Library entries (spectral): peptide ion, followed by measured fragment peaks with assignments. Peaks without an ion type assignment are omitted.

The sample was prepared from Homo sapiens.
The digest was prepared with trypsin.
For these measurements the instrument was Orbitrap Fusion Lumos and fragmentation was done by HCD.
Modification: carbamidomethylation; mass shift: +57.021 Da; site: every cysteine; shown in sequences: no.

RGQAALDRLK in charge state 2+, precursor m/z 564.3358
971.562;175 "y9", 851.447;97 "b8-NH3", 712.373;578 "b7", 695.347;171 "b7-NH3", 597.347;168 "b6", 569.351;92 "a6", 555.824;999 "prec-NH3++", 555.330;240 "prec-H2O++"
484.262;155 "b5", 467.236;102 "b5-NH3", 434.741;317 "b8++", 416.298;447 "y3", 399.271;135 "y3-NH3", 260.197;160 "y2", 197.103;183 "b2-NH3", 147.112;402 "y1"
130.086;258 "y1-NH3", 129.102;734 "y1-H2O", 112.087;175 "immonium R-NH3"
How sure: 0.99

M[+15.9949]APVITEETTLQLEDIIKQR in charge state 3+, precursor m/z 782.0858
1816.961;96 "y15", 1586.868;73 "y13", 1457.830;155 "y12", 1356.782;144 "y11", 1255.735;198 "y10", 1142.653;342 "y9", 1125.628;117 "y9-NH3", 1063.588;89 "y18++"
1014.593;415 "y8", 965.525;131 "y16++", 908.986;179 "y15++", 901.511;317 "y7", 772.466;186 "y6", 669.345;89 "int. PVITEE", 657.442;184 "y5", 544.357;130 "y4"
431.273;219 "y3", 415.201;90 "b4", 411.260;76 "int. PVIT", 360.140;117 "int. TEE", 310.213;178 "int. PVI", 303.178;128 "y2", 231.097;90 "int. TE", 219.080;304 "b2"
215.139;97 "int. IT", 197.129;645 "int. PV", 191.085;999 "a2", 175.119;196 "y1", 169.134;626 "int. PV-CO"
How sure: 0.99

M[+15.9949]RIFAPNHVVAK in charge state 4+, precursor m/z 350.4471
667.388;117 "y6", 564.296;219 "b4", 553.346;113 "y5", 536.301;107 "a4", 500.298;153 "b4-CH4SO", 448.230;153 "int. PNHV", 417.228;315 "b3", 416.287;91 "y4"
389.233;195 "a3", 382.725;122 "y7++", 353.230;189 "b3-CH4SO", 317.219;182 "y3", 304.144;373 "b2", 240.146;397 "b2-CH4SO", 218.150;343 "y2", 147.113;492 "y1"
130.086;490 "y1-NH3", 129.102;999 "y1-H2O"
How sure: 0.99